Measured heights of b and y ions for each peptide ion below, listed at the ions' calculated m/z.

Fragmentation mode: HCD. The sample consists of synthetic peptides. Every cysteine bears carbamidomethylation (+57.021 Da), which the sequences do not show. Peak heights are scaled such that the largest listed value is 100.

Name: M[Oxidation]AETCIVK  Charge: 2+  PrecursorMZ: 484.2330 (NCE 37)
147.113 <100> = y1
219.080 <47> = b2
246.181 <85> = y2
348.122 <22> = b3
359.265 <29> = y3
449.170 <5> = b4
519.296 <23> = y4
609.201 <8> = b5
620.344 <40> = y5
749.386 <28> = y6
820.423 <21> = y7

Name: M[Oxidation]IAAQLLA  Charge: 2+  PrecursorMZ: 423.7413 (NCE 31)
203.139 <29> = y2
261.127 <62> = b2
332.164 <57> = b3
403.201 <35> = b4
531.260 <100> = b5
644.344 <33> = b6

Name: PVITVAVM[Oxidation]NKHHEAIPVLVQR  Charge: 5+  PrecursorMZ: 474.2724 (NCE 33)
175.119 <28> = y1
197.128 <56> = b2
201.627 <5> = y3(2+)
258.169 <5> = y4(2+)
303.178 <50> = y2
310.213 <12> = b3
356.229 <1> = y6(2+)
402.246 <100> = y3
411.260 <7> = b4
448.580 <1> = b12(3+)
491.594 <4> = b13(3+)
510.329 <3> = b5
515.273 <14> = b14(3+)
515.330 <74> = y4
552.968 <39> = b15(3+)
581.366 <6> = b6
585.319 <11> = b16(3+)
614.398 <6> = y5
711.451 <4> = y6
736.888 <3> = b13(2+)
772.406 <15> = b14(2+)
828.948 <14> = b15(2+)

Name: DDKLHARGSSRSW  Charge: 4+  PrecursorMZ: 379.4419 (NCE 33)
205.097 <7> = y1
231.061 <5> = b2
292.129 <5> = y2
298.491 <1> = b8(3+)
305.153 <1> = b5(2+)
327.502 <1> = b9(3+)
348.509 <32> = y9(3+)
386.204 <16> = y10(3+)
408.546 <8> = b11(3+)
418.212 <8> = y7(2+)
418.722 <3> = b7(2+)
428.902 <31> = y11(3+)
437.557 <4> = b12(3+)
447.233 <1> = b8(2+)
448.230 <2> = y3
453.731 <85> = y8(2+)
467.244 <29> = y12(3+)
472.240 <2> = b4
490.749 <3> = b9(2+)
522.260 <100> = y9(2+)
535.262 <2> = y4
578.802 <72> = y10(2+)
622.294 <1> = y5
642.850 <5> = y11(2+)
679.316 <6> = y6

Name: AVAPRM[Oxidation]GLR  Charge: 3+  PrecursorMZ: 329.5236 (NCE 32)
171.113 <69> = b2
175.119 <100> = y1
242.150 <5> = b3
288.203 <5> = y2
345.224 <32> = y3
373.211 <26> = y6(2+)
408.729 <54> = y7(2+)
458.263 <8> = y8(2+)
492.260 <4> = y4
642.339 <4> = b6

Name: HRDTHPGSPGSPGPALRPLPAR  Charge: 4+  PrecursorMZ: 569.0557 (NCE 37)
172.108 <2> = y3(2+)
175.119 <17> = y1
294.167 <2> = b2
324.154 <13> = b5(2+)
343.209 <4> = y3
372.680 <2> = b6(2+)
382.237 <3> = y11(3+)
401.191 <11> = b7(2+)
409.194 <9> = b3
444.707 <7> = b8(2+)
462.605 <9> = y14(3+)
491.616 <2> = y15(3+)
495.814 <5> = y9(2+)
510.242 <7> = b4
521.744 <2> = b10(2+)
522.259 <5> = b16(3+)
524.325 <5> = y10(2+)
542.974 <3> = y17(3+)
553.346 <11> = y5
565.260 <3> = b11(2+)
572.851 <45> = y11(2+)
616.367 <18> = y12(2+)
642.297 <2> = b13(2+)
644.338 <5> = b19(3+)
644.878 <33> = y13(2+)
647.301 <60> = b5
693.404 <100> = y14(2+)
736.920 <25> = y15(2+)
765.431 <45> = y16(2+)
813.957 <25> = y17(2+)
888.407 <1> = b8
1144.695 <2> = y11

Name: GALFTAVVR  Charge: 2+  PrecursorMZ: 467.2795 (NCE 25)
129.066 <6> = b2
175.119 <4> = y1
242.150 <45> = b3
273.174 <1> = y5(2+)
274.187 <5> = y2
346.708 <6> = y6(2+)
373.256 <11> = y3
389.218 <6> = b4
403.250 <7> = y7(2+)
438.769 <1> = y8(2+)
444.293 <30> = y4
490.266 <3> = b5
545.341 <100> = y5
561.303 <1> = b6
660.372 <1> = b7
692.409 <93> = y6
759.440 <1> = b8
805.493 <11> = y7

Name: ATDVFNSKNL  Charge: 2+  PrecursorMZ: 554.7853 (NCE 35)
132.102 <12> = y1
173.092 <50> = b2
246.145 <16> = y2
288.119 <100> = b3
374.240 <28> = y3
387.187 <17> = b4
461.272 <31> = y4
489.238 <3> = b9(2+)
534.256 <4> = b5
575.315 <31> = y5
648.299 <2> = b6
722.383 <51> = y6
735.331 <2> = b7
821.452 <11> = y7
936.479 <17> = y8
977.469 <5> = b9
1037.526 <2> = y9